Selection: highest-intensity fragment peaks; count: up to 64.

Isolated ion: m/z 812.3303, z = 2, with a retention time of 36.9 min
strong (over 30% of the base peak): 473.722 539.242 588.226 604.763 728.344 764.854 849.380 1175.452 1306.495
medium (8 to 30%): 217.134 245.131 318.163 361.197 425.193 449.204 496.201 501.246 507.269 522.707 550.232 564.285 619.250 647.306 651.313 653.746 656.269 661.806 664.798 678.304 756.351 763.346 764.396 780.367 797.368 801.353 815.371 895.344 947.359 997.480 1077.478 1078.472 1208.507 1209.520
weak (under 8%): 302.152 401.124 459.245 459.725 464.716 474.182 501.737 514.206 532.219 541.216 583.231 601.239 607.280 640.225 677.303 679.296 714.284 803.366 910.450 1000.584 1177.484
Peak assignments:
- 217.13: internal MI-CO
- 245.13: internal MI
- 302.15: internal MIG
- 318.16: y(3)
- 361.20: b(3)-H2O
- 425.19: b(8)-H3PO4 2+
- 449.20: y(4)
- 473.72: b(9)-H3PO4 2+
- 474.18: b(8) 2+
- 507.27: b(4)
- 522.71: b(9) 2+
- 539.24: b(10)-H3PO4 2+
- 564.29: b(5)
- 588.23: b(10) 2+
- 604.76: b(11)-H3PO4 2+
- 651.31: b(6)
- 653.75: b(11) 2+
- 677.30: y(6)
- 763.35: precursor-H3PO4 2+
- 780.37: b(7)
- 849.38: b(8)-H3PO4
- 947.36: b(8)
- 1077.48: b(10)-H3PO4
- 1078.47: b(10)-H3PO4 13C
- 1175.45: b(10)
- 1208.51: b(11)-H3PO4
- 1306.50: b(11)
Candidates, best first:
1. HLQQGSES(+79.97)PMMIGE, probability 95%
Intensity explained: 55%
Bond coverage: 8 of 13
Peptide ends: one end was not made by the enzyme
Order not fixed by the main ion series: H1-Q4, I12-E14

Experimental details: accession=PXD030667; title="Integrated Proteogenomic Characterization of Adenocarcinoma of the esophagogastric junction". Organism(s): Homo sapiens. The proteins were cleaved with trypsin. Measurements were performed with autoflex as the instrument.